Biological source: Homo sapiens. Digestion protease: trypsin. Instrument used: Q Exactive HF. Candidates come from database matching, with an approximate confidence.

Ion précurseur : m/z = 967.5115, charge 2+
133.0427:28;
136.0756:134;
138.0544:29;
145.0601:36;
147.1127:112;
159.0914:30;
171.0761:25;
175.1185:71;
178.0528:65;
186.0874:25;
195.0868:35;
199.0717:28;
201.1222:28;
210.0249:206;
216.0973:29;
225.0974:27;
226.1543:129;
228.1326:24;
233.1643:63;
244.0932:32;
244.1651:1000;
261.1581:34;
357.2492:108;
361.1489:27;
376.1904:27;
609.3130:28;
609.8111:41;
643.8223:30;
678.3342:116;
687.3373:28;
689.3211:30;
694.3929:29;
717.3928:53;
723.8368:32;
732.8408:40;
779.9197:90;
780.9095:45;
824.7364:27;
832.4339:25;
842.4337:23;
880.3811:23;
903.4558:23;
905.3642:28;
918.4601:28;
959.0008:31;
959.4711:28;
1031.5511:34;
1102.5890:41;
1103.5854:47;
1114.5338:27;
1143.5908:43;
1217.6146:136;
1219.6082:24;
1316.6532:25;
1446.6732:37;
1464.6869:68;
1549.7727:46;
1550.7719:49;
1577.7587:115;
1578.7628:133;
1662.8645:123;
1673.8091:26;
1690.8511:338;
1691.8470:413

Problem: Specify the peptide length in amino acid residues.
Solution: 17 amino acid residues.

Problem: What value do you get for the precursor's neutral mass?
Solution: From (m/z − 1.00728) × 2 we get 1933.008 Da.

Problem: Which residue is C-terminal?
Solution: Lysine, K.

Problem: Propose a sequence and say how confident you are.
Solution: {"FLDGDRLTLADC[+57.0215]SLLPK": "near certain, 99%"}

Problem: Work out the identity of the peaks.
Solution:
* 133.0427 = imm C(cam)
* 147.1127 = y1
* 201.1222 = int(SL)
* 226.1543 = y2-H2O
* 233.1643 = a2
* 244.1651 = y2
* 261.1581 = b2
* 357.2492 = y3
* 376.1904 = b3
* 609.3130 = b11^2
* 609.8111 = b11^2 isotope
* 689.3211 = b12^2
* 717.3928 = y6
* 723.8368 = b13-H2O^2
* 732.8408 = b13^2
* 779.9197 = y14^2
* 832.4339 = y7
* 903.4558 = y8
* 918.4601 = b8
* 959.0008 = parent-NH3^2
* 1031.5511 = b9
* 1102.5890 = b10
* 1103.5854 = b10 isotope
* 1217.6146 = b11
* 1446.6732 = b13-H2O
* 1464.6869 = b13
* 1549.7727 = a14
* 1550.7719 = a14 isotope
* 1577.7587 = b14
* 1578.7628 = b14 isotope
* 1673.8091 = b15-NH3
* 1690.8511 = b15
* 1691.8470 = b15 isotope

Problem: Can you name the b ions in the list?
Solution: b2, b3, b8, b9, b10, b11, b12, b13, b14 and b15.

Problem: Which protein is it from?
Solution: Chloride intracellular channel protein 3 (CLIC3, O95833), residues 163 to 179.